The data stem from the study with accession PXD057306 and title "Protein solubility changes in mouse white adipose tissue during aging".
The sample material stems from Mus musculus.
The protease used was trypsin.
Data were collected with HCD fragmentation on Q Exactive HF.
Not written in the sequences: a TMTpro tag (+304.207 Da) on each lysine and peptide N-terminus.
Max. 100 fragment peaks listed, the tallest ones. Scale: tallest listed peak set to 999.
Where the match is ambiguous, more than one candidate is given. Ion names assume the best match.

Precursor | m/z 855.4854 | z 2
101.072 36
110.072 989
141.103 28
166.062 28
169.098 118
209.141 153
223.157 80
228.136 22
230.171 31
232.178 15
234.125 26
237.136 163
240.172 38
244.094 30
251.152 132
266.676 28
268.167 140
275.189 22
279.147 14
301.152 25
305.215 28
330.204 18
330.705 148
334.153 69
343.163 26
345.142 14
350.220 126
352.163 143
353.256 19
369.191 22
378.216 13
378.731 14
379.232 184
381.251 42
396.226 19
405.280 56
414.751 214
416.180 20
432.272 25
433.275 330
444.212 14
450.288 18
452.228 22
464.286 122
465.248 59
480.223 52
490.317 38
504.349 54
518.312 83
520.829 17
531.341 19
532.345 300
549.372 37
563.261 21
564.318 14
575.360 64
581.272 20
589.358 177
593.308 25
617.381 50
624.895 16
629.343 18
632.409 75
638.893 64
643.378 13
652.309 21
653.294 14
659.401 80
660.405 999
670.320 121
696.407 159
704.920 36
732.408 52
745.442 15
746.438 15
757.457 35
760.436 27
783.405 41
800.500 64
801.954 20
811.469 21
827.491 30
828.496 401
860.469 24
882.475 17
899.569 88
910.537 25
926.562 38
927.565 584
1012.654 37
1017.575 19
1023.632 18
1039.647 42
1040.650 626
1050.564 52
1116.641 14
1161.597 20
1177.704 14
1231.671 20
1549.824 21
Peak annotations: imm. Q 101.072, imm. H 110.072, internal PA-CO 141.103, internal PA 169.098, internal HV-CO 209.141, internal LH-CO 223.157, internal VQ 228.136, internal HV 237.136, internal DQ 244.094, internal LH 251.152, internal PAV 268.167, y3-H2O 301.152, whole tag 305.215, internal VDQ 343.163, internal DQT 345.142, internal VLH 350.220, internal HVD 352.163, internal PAVL 381.251, internal VQPA 396.226, a1 405.280, y4-H2O 416.180, b1 433.275, internal VDQT 444.212, internal LHVD 465.248, internal HVDQ 480.223, a2 504.349, internal PAVLH 518.312, b2 532.345, b8^2+ 589.358, internal PAVLHV 617.381, a3 632.409, b9^2+ 638.893, b3-NH3 643.378, y6-H2O 652.309, y6-NH3 653.294, b3 660.405, y6 670.320, b10^2+ 696.407, b4 757.457, b11^2+ 760.436, y7 783.405, a5 800.500, b12-H2O^2+ 801.954, b5-NH3 811.469, b5 828.496, y8 882.475, a6 899.569, b6-NH3 910.537, b6 927.565, a7 1012.654, b7 1040.650, y10 1050.564, y11-NH3 1161.597, b8 1177.704
Candidate: QVQPAVLHVDQTA 99%
Modifications: only the fixed ones
Theoretical neutral mass: 1708.9433 Da
Share of listed intensity explained: 80%
Bond coverage: 11 of 12
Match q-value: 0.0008
Protein match: Caveolae-associated protein 2 (Cavin2, Q63918)
Position in protein: 406-418
Organism: Mus musculus
Measured neutral mass: 1708.956 Da